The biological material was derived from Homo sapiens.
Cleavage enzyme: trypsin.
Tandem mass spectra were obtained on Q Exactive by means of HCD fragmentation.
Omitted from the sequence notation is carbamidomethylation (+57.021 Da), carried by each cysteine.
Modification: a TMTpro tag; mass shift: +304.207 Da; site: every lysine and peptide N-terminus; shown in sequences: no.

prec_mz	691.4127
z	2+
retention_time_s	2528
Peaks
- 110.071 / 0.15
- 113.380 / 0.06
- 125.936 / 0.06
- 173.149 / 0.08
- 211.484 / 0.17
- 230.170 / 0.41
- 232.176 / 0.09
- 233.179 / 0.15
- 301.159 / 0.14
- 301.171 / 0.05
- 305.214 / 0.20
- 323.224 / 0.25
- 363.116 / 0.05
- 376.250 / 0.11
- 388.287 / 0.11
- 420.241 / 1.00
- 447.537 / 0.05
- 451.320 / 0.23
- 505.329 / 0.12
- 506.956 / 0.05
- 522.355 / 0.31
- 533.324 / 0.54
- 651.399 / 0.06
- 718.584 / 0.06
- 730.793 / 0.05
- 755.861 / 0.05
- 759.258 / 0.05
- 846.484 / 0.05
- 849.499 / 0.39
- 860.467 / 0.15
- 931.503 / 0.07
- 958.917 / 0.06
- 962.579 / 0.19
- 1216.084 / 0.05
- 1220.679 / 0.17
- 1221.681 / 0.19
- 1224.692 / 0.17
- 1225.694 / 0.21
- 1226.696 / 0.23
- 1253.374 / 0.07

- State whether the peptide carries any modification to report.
  No, none to report.

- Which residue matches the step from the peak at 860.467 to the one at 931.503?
  The gap is 71.036, which matches alanine (A), residue mass 71.037.

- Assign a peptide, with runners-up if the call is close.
  DLPTEAK [very high, 98%]

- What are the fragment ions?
  305.214 (intact tag) | 420.241 (b1) | 451.320 (y1) | 505.329 (a2) | 522.355 (y2) | 533.324 (b2) | 651.399 (y3) | 849.499 (y5) | 860.467 (b5) | 931.503 (b6) | 962.579 (y6)

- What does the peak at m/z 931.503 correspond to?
  m/z 931.503 is labelled b6, which refers to the first 6 residues (DLPTEA), charge 1+.

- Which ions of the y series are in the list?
  y1, y2, y3, y5 and y6.

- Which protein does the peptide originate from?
  Vacuolar protein sorting-associated protein 33A (VPS33A, Q96AX1), residues 279 to 285.

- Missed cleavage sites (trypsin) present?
  None.